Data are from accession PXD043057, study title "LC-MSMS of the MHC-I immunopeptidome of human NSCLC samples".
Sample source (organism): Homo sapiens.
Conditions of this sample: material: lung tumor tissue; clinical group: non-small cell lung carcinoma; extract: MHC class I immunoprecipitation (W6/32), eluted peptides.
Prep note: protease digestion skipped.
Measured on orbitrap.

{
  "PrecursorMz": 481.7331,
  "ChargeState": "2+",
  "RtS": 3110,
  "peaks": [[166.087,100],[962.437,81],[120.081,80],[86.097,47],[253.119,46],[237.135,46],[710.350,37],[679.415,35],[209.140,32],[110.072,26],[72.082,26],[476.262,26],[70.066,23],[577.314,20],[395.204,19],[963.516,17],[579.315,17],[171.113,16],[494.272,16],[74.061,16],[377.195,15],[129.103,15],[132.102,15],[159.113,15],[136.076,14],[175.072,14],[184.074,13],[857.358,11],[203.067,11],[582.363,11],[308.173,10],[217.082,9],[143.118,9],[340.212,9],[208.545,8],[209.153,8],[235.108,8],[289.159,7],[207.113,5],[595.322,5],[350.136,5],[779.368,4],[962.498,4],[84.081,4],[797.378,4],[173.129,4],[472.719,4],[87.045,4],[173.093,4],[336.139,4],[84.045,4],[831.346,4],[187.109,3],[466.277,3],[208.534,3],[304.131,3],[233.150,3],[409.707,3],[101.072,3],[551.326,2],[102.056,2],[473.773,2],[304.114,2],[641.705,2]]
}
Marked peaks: 166.087: y1+, 120.081: imm(F), 253.119: y2+, 237.135: b2+, 710.350: b7+, 209.140: a2+, 110.072: imm(H), 72.082: imm(V), 476.262: b5-H2O+, 577.314: b6-H2O+, 395.204: b4+, 171.113: internal VA, 494.272: b5+, 74.061: imm(T), 377.195: b4-H2O+, 159.113: internal SV-CO, 175.072: internal DS-CO, 203.067: internal DS, 308.173: b3+, 217.082: internal TD, 143.118: internal VA-CO, 235.108: y2-H2O+, 289.159: b6-H2O++, 595.322: b6+, 350.136: y3-H2O+, 779.368: b8-H2O+, 797.378: b8+, 187.109: internal SV, 466.277: a5+, 304.114: internal TDS
Likeliest peptide: HVASVTDSF (confident, 99%)
Precursor error: +1.2 ppm
Bonds covered: 7 of 8
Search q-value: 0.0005
From protein: Peroxisomal ATPase PEX1 (PEX1, O43933)
Order taken from the database: H1-V2